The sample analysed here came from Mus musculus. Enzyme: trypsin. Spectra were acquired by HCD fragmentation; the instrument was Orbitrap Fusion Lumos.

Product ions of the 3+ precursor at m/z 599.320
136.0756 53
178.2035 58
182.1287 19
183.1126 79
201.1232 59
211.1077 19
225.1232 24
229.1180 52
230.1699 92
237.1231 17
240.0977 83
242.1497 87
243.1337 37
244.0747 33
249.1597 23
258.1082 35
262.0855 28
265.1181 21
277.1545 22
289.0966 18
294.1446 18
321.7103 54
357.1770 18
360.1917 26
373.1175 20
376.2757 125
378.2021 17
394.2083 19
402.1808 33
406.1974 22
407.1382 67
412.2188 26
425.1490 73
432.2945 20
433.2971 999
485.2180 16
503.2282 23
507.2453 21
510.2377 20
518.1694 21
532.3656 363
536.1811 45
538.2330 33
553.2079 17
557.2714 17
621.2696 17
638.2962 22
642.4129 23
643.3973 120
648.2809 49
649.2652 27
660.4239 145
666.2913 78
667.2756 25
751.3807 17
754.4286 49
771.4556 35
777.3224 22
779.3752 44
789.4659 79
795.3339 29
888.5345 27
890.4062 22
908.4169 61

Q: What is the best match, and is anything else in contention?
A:
  LQC(cam)TYIEVEQVGK(tmt), 0.99

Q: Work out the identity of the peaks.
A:
imm. Y: 136.0756
EV-CO internal: 201.1232
EV-H2O internal: 211.1077
b(2)-NH3: 225.1232
EV internal: 229.1180
intact tag: 230.1699
TY-CO internal: 237.1231
EQ-H2O internal: 240.0977
b(2): 242.1497
IE internal: 243.1337
C(cam)T-H2O internal: 244.0747
YI-CO internal: 249.1597
EQ internal: 258.1082
C(cam)T internal: 262.0855
TY internal: 265.1181
YI internal: 277.1545
QC(cam) internal: 289.0966
VEQ internal: 357.1770
TYI-H2O internal: 360.1917
y(1): 376.2757
TYI internal: 378.2021
b(3): 402.1808
YIE internal: 406.1974
C(cam)TY-H2O internal: 407.1382
C(cam)TY internal: 425.1490
y(2): 433.2971
b(4)-H2O: 485.2180
b(4): 503.2282
TYIE internal: 507.2453
y(3): 532.3656
C(cam)TYI internal: 538.2330
QC(cam)TY internal: 553.2079
a(5): 638.2962
y(4)-H2O: 642.4129
y(4)-NH3: 643.3973
b(5)-H2O: 648.2809
b(5)-NH3: 649.2652
y(4): 660.4239
b(5): 666.2913
a(6): 751.3807
y(5)-H2O: 771.4556
b(6): 779.3752
y(5): 789.4659
y(6): 888.5345
b(7)-H2O: 890.4062
b(7): 908.4169

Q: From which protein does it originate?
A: Secernin-2 (Scrn2, Q8VCA8), residues 57 to 69.

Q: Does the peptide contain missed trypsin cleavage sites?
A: Count: 0.

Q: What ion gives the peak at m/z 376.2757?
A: The ion at m/z 376.2757 is y(1), corresponding to the last residue (K), charge 1+.

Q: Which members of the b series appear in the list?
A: b2, b3, b4, b5, b6 and b7.